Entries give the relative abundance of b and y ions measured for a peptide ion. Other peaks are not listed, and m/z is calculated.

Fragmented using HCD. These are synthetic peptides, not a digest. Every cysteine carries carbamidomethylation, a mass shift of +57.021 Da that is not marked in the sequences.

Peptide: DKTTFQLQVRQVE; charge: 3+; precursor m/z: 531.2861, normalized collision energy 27
148.060(442) = y1
244.129(82) = b2
247.129(71) = y2
297.150(16) = b5++
315.682(18) = y5++
345.177(27) = b3
361.179(227) = b6++
375.187(8) = y3
379.711(33) = y6++
417.721(96) = b7++
436.253(47) = y7++
446.225(106) = b4
481.751(40) = b8++
500.283(17) = y8++
531.285(999) = b9++
531.289(999) = y4
573.817(12) = y9++
593.293(200) = b5
609.336(98) = b10++
630.357(502) = y5
673.365(437) = b11++
721.352(315) = b6
722.899(258) = b12++
758.416(455) = y6
834.436(87) = b7
871.500(192) = y7
962.494(38) = b8
999.558(12) = y8

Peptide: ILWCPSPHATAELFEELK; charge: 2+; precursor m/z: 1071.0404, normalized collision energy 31
147.113(305) = y1
227.175(690) = b2
260.197(573) = y2
389.239(235) = y3
413.255(704) = b3
518.282(120) = y4
573.285(547) = b4
644.333(74) = y11++
665.350(291) = y5
682.327(91) = b12++
692.859(379) = y12++
736.375(89) = y13++
778.435(102) = y6
784.901(749) = y14++
864.917(999) = y15++
907.477(123) = y7
941.446(119) = b16++
957.956(925) = y16++
1014.498(125) = y17++
1062.519(479) = b9
1079.562(261) = y9
1150.599(415) = y10
1287.658(84) = y11
1363.646(118) = b12
1384.711(663) = y12
1476.730(108) = b13
1568.796(851) = y14

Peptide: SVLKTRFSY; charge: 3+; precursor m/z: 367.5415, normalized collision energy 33
182.081(253) = y1
187.108(166) = b2
269.113(74) = y2
343.221(66) = b6++
401.216(157) = y6++
457.758(66) = y7++
572.283(75) = y4
673.330(999) = y5
801.425(561) = y6
914.509(58) = y7

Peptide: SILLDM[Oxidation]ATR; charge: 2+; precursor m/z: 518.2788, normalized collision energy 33
175.119(116) = y1
201.123(962) = b2
276.167(41) = y2
305.137(33) = y5++
314.207(341) = b3
347.204(83) = y3
361.679(80) = y6++
418.221(171) = y7++
494.239(207) = y4
609.266(867) = y5
722.350(803) = y6
835.434(999) = y7

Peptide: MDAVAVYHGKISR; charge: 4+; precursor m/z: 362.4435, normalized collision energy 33
175.119(171) = y1
188.121(4) = y3++
233.142(8) = y6+++
247.075(197) = b2
262.151(118) = y2
280.679(20) = y5++
287.496(9) = y7+++
318.112(188) = b3
344.198(17) = y9+++
349.209(895) = y6++
375.235(125) = y3
417.180(28) = b4
430.741(359) = y7++
480.275(154) = y8++
503.330(131) = y4
515.793(317) = y9++
560.352(999) = y5
565.327(34) = y10++
697.410(370) = y6
860.474(218) = y7
959.542(32) = y8
1030.579(8) = y9

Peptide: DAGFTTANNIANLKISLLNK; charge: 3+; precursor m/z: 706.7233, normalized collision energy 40
147.113(332) = y1
187.071(999) = b2
244.093(967) = b3
261.156(599) = y2
374.240(167) = y3
391.161(70) = b4
487.324(109) = y4
492.209(43) = b5
557.353(77) = y10++
574.356(311) = y5
670.917(34) = y12++
687.440(243) = y6
727.938(41) = y13++
763.457(35) = y14++
813.981(46) = y15++
815.535(180) = y7
864.504(39) = y16++
928.619(55) = y8
1042.662(117) = y9
1113.699(299) = y10
1226.783(43) = y11

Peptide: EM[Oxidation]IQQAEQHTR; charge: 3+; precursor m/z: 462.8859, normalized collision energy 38
175.119(935) = y1
207.116(207) = y3++
276.167(960) = y2
277.085(245) = b2
371.186(201) = y6++
413.226(843) = y3
541.284(999) = y4
670.327(490) = y5
741.364(901) = y6
869.422(675) = y7